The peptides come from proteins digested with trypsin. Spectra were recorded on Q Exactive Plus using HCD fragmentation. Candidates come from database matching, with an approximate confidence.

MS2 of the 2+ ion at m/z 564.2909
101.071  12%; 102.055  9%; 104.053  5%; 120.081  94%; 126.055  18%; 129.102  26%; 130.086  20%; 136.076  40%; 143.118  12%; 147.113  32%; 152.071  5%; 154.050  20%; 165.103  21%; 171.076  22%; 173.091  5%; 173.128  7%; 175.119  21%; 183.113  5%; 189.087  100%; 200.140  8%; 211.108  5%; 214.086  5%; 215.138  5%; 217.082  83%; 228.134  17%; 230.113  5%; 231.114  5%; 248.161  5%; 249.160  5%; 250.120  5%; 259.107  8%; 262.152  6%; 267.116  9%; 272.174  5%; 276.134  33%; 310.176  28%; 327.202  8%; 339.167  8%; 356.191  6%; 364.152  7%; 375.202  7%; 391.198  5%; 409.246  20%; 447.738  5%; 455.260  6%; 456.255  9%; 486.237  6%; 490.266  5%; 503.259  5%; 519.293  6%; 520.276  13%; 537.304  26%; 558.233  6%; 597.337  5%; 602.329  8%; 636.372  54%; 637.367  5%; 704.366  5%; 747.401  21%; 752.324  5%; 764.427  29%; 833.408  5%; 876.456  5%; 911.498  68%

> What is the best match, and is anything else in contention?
{"SEFQVQVYK": "99%"}

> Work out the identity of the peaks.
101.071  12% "Imm-Q"; 102.055  9% "Imm-E"; 104.053  5% "?"; 120.081  94% "Imm-F"; 126.055  18% "?"; 129.102  26% "y1-H2O"; 130.086  20% "y1-NH3"; 136.076  40% "Imm-Y"; 143.118  12% "?"; 147.113  32% "y1"; 152.071  5% "?"; 154.050  20% "?"; 165.103  21% "?"; 171.076  22% "?"; 173.091  5% "?"; 173.128  7% "?"; 175.119  21% "?"; 183.113  5% "?"; 189.087  100% "a2"; 200.140  8% "internal QV-CO"; 211.108  5% "?"; 214.086  5% "?"; 215.138  5% "?"; 217.082  83% "b2"; 228.134  17% "internal QV"; 230.113  5% "?"; 231.114  5% "?"; 248.161  5% "?"; 249.160  5% "?"; 250.120  5% "?"; 259.107  8% "?"; 262.152  6% "?"; 267.116  9% "?"; 272.174  5% "?"; 276.134  33% "internal FQ"; 310.176  28% "y2"; 327.202  8% "internal VQV"; 339.167  8% "?"; 356.191  6% "internal QVQ"; 364.152  7% "b3"; 375.202  7% "internal FQV"; 391.198  5% "internal QVY"; 409.246  20% "y3"; 447.738  5% "y7-NH3 2+"; 455.260  6% "internal QVQV"; 456.255  9% "y7 2+"; 486.237  6% "?"; 490.266  5% "internal VQVY"; 503.259  5% "internal FQVQ"; 519.293  6% "y4-H2O"; 520.276  13% "y4-NH3"; 537.304  26% "y4"; 558.233  6% "?"; 597.337  5% "?"; 602.329  8% "?"; 636.372  54% "y5"; 637.367  5% "?"; 704.366  5% "?"; 747.401  21% "y6-NH3"; 752.324  5% "?"; 764.427  29% "y6"; 833.408  5% "?"; 876.456  5% "?"; 911.498  68% "y7"

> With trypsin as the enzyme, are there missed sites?
None were missed.

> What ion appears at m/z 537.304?
Identity of m/z 537.304: y4 - the last 4 residues (QVYK), charge 1+.

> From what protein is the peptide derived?
COBRA C-terminal domain-containing protein (Mp_1g18890, A0AAF6ARQ0), residues 383 to 391 (shared; other genes: 1).